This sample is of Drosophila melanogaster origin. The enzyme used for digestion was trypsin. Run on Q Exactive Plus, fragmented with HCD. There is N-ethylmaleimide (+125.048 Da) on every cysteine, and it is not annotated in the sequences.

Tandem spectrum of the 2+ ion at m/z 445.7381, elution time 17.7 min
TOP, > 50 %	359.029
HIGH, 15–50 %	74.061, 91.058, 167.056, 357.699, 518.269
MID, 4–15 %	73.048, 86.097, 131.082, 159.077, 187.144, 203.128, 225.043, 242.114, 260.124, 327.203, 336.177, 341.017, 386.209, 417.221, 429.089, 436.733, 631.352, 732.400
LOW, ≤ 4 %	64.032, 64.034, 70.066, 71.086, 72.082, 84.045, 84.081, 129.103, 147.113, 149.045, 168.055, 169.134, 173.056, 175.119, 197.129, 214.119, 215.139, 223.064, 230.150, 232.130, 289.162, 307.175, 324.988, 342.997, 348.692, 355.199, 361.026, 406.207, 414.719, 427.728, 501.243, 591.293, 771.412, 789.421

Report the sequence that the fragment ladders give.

With a charge of 2+, the precursor at m/z 445.7381 amounts to 889.462 Da as a neutral molecule.

y series, C-terminal residue first, counted from water plus a proton (19.018):
y1 175.119: +156.101 = R
y2 289.162: +114.043 = N
y3 417.221: +128.059 = Q
y4 518.269: +101.048 = T
y5 631.352: +113.083 = L/I
y6 732.400: +101.048 = T
y7 789.421: +57.021 = G
What is left from the last y ion to MH+: 101.05 = T

b series read N-terminus first; origin at a proton (1.007):
b2 159.077: +158.070 = possibly A + S, or G + T (order not shown)
b3 260.124: +101.047 = T

TGTLTQNR is the matched peptide, and its calculated mass is 889.462 Da. These steps cannot tell L from I.

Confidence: 99%
Peak identities:
74.061: a1
84.045: imm(Q-NH3)
86.097: imm(L/I)
131.082: a2
159.077: b2
175.119: y1
232.130: a3
242.114: b3-H2O
260.124: b3
289.162: y2
307.175: y5-H2O++
355.199: b4-H2O
357.699: y6-H2O++
386.209: y7-H2O++
417.221: y3
436.733: precursor-H2O++
501.243: y4-NH3
518.269: y4
631.352: y5
732.400: y6
771.412: y7-H2O
789.421: y7